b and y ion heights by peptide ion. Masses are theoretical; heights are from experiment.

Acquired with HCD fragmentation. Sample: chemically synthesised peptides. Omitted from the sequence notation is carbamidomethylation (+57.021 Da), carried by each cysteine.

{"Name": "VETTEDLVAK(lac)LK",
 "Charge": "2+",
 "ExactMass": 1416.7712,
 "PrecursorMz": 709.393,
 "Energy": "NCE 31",
 "peak_list": {"147.113": [345, "y1"],"229.118": [1000, "b2"],"260.197": [283, "y2"],"330.166": [177, "b3"],"431.214": [23, "b4"],"460.313": [203, "y3"],"531.350": [504, "y4"],"560.256": [65, "b5"],"630.419": [410, "y5"],"675.283": [36, "b6"],"743.503": [207, "y6"],"788.367": [17, "b7"],"858.529": [396, "y7"],"887.436": [17, "b8"],"958.473": [3, "b9"],"987.572": [390, "y8"],"1088.620": [299, "y9"],"1158.589": [14, "b10"],"1189.667": [561, "y10"],"1318.710": [28, "y11"]}}

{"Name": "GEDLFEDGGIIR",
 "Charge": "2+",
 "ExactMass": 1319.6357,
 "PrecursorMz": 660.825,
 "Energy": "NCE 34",
 "peak_list": {"175.119": [212, "y1"],"187.071": [422, "b2"],"288.203": [74, "y2"],"302.098": [902, "b3"],"401.287": [15, "y3"],"415.182": [47, "b4"],"458.309": [42, "y4"],"515.330": [577, "y5"],"562.251": [23, "b5"],"630.357": [400, "y6"],"759.400": [716, "y7"],"906.468": [1000, "y8"],"1019.552": [125, "y9"],"1134.579": [160, "y10"]}}

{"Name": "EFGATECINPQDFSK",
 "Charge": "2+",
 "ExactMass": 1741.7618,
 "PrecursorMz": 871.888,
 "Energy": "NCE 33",
 "peak_list": {"147.113": [97, "y1"],"234.145": [129, "y2"],"277.118": [94, "b2"],"334.140": [128, "b3"],"381.213": [178, "y3"],"405.177": [38, "b4"],"496.240": [194, "y4"],"506.225": [24, "b5"],"624.299": [32, "y5"],"721.352": [1000, "y6"],"835.394": [507, "y7"],"948.479": [172, "y8"],"1108.509": [360, "y9"],"1237.552": [227, "y10"],"1338.599": [225, "y11"],"1409.637": [34, "y12"],"1466.658": [146, "y13"]}}

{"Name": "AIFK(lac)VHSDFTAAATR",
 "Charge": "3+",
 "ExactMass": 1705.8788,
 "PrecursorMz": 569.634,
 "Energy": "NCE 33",
 "peak_list": {"175.119": [361, "y1"],"185.128": [330, "b2"],"276.167": [57, "y2"],"347.204": [115, "y3"],"369.201": [31, "y7++"],"418.241": [310, "y4"],"489.278": [311, "y5"],"538.760": [579, "y10++"],"588.294": [208, "y11++"],"590.326": [206, "y6"],"688.352": [367, "y12++"],"737.394": [280, "y7"],"761.886": [1000, "y13++"],"818.428": [39, "y14++"],"852.421": [213, "y8"],"939.453": [689, "y9"],"1076.512": [678, "y10"],"1175.580": [388, "y11"]}}